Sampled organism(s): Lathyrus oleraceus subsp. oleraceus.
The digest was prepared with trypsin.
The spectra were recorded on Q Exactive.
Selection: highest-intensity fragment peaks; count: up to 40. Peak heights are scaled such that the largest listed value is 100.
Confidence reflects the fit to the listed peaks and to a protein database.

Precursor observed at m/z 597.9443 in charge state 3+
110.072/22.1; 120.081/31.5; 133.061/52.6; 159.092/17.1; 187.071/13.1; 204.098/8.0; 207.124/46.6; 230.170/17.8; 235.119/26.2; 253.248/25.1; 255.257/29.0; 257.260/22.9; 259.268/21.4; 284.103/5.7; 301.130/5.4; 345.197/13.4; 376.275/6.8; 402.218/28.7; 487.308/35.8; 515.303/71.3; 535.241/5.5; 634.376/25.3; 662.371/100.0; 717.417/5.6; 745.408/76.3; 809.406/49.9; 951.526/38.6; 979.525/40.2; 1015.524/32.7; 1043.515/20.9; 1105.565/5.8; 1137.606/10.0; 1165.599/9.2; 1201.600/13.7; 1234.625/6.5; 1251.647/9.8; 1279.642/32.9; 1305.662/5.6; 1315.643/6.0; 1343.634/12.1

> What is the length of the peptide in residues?
The peptide is 13 residues long.

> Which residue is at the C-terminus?
N, that is, asparagine.

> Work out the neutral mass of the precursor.
1790.811 Da, which is the difference m/z − 1.00728 multiplied by 3.

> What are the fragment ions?
110.072 = imm. H; 120.081 = imm. F; 133.061 = y1; 159.092 = imm. W; 187.071 = y2-NH3; 204.098 = y2; 207.124 = PH-CO internal; 230.170 = intact tag; 235.119 = PH internal; 301.130 = WN internal; 345.197 = b1; 402.218 = b2; 487.308 = a3; 515.303 = b3; 535.241 = PHWN internal; 634.376 = a4; 662.371 = b4; 745.408 = b5-CH4SO; 809.406 = b5; 979.525 = b7-CH4SO; 1015.524 = a7; 1043.515 = b7; 1165.599 = b8-CH4SO; 1279.642 = b9-CH4SO; 1315.643 = a9; 1343.634 = b9

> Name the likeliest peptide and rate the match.
[TMT6plex]-DGIFM[Oxidation]PHWNMNAN (confident)